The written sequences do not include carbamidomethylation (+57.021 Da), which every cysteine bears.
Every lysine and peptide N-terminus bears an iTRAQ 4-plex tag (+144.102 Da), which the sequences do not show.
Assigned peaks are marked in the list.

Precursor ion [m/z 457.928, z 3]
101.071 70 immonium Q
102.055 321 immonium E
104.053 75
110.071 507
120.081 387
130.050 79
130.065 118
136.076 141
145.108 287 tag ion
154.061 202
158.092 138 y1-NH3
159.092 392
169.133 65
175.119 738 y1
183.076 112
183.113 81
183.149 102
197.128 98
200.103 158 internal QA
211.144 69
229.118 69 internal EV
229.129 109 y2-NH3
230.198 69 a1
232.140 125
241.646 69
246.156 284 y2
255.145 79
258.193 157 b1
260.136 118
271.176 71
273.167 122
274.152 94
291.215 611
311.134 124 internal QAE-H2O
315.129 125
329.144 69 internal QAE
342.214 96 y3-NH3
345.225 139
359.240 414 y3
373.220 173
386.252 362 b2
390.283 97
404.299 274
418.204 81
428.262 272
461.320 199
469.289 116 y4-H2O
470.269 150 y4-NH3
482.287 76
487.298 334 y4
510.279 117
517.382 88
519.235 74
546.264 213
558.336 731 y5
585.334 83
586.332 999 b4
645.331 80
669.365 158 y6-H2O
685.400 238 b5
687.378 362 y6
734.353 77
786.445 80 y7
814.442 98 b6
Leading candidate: IQAEVEAQLAR
Match confidence: 0.99
PTMs: only the fixed ones
Calculated mass: 1370.7640 Da
Share of listed intensity explained: 53%
Source protein: Unconventional myosin-VI (Myo6, Q64331)
Stretches of unproven order: A3-E4

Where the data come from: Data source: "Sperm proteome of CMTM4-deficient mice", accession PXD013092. The sample is from Mus musculus. Conditions of this sample: material: sperm; itraq mix: Cmtm4 knockout and wild type. Protein digestion was performed with trypsin. The instrument was Q Exactive.